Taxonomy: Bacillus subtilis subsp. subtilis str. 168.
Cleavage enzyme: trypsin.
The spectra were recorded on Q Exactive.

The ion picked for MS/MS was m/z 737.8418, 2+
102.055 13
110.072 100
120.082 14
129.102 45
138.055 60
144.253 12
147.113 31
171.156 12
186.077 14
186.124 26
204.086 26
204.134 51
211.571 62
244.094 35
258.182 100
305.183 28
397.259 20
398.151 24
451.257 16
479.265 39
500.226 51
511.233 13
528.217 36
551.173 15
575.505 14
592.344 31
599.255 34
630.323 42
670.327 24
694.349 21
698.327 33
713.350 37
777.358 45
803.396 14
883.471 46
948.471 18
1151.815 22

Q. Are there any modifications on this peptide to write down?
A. Yes. Modification list: oxidation on M8.

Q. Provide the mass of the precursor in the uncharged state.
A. Using (m/z − 1.00728) × 2, the mass is 1473.669 Da.

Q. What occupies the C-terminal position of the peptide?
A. K, lysine.

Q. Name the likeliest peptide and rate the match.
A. GGEFHAVM[+15.9949]GPNGTGK
Probability: 0.99
Next best: none found

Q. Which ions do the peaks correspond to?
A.
102.055,imm E
110.072,imm H
120.082,imm F
129.102,y1-H2O
147.113,y1
186.124,y2-H2O
204.134,y2
244.094,b3
305.183,y3
500.226,b10++
528.217,b5
599.255,b6
630.323,y7
698.327,b7
777.358,y8
883.471,y10-CH4SO

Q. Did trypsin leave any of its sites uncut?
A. No, none.

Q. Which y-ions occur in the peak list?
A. y1, y2, y3, y7 and y8.

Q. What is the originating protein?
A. Vegetative protein 296 (sufC, P80866), residues 30 to 44.